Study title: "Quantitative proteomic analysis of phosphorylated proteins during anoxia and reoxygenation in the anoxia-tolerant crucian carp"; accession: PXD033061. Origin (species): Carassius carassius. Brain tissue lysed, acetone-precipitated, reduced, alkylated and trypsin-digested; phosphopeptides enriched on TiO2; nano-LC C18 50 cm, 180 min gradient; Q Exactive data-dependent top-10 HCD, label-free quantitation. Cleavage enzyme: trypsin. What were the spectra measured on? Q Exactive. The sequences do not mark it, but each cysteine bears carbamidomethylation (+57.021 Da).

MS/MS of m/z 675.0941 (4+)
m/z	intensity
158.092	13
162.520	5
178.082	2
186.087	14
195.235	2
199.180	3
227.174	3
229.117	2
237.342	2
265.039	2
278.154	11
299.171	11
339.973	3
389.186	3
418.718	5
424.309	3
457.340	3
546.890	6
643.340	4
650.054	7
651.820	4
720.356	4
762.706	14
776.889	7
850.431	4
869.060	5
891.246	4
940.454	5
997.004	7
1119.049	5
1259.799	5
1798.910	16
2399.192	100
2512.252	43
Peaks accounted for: 278.154 -> y2 +MK, 651.820 -> y11^2, 776.889 -> y13^2 +HL, 850.431 -> y14^2 +F, 1798.910 -> y15 +V, 762.706 -> y19^3, 2399.192 -> y20 +L, 2512.252 -> y21 +L, 186.087 -> b2 +NA, 299.171 -> b3 +L, 389.186 -> y3-H2O, 158.092 -> a2, 199.180 -> int(LL-CO), 227.174 -> int(LL), 229.117 -> int(LD)
Call: NALLEDDKVFHLVRPADELDEMK
Est. probability: 0.90
PTMs: none | Theoretical neutral mass: 2696.3480 Da | Mass error: -0.2 ppm | Explained intensity: 76% | Bonds covered: 8 of 22 | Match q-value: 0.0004 | Precursor neutral mass: 2696.347 Da